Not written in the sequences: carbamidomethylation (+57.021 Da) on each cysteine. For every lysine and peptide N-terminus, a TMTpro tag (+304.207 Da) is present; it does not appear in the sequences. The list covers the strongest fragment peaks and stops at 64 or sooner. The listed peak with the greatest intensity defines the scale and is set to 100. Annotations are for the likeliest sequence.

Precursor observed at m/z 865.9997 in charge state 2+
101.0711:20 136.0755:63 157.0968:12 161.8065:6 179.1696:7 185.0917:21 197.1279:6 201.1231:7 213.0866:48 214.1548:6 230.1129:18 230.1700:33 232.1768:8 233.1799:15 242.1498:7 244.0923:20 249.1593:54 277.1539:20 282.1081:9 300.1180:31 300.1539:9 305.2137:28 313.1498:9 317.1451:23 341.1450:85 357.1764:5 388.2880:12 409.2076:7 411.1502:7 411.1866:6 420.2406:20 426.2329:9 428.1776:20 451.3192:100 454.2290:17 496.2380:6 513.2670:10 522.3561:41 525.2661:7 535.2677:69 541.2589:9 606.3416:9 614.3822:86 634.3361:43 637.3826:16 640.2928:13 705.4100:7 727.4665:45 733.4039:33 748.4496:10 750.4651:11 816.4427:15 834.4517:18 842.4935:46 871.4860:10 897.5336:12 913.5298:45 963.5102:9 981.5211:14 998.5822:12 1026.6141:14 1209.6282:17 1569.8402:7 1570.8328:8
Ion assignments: 300.1539 [int. IDA] | 305.2137 [intact tag] | 420.2406 [b1] | 451.3192 [y1] | 522.3561 [y2] | 535.2677 [b2] | 606.3416 [a3] | 634.3361 [b3] | 637.3826 [y3] | 705.4100 [a4] | 733.4039 [b4] | 750.4651 [y4] | 816.4427 [b5-H2O] | 834.4517 [b5] | 897.5336 [y5] | 963.5102 [b6-H2O] | 981.5211 [b6] | 998.5822 [y6] | 1209.6282 [b8]
Proposed peptide: DDVVTFIDAK [probable]
Modifications: only the fixed ones | Elemental formula: C66[13C]14H129N13[15N]4O24 | Bonds covered: 9 of 9 | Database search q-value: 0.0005 | Protein: THO complex subunit 3 (THOC3, Q96J01) | Measured neutral mass: 1729.985 Da | Stretches of unproven order: none

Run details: The sample was obtained from Homo sapiens. Conditions of this sample: strain: PC3; fraction: 8. Digestion enzyme: trypsin. The peptide ions were fragmented by HCD; the mass spectrometer was Q Exactive.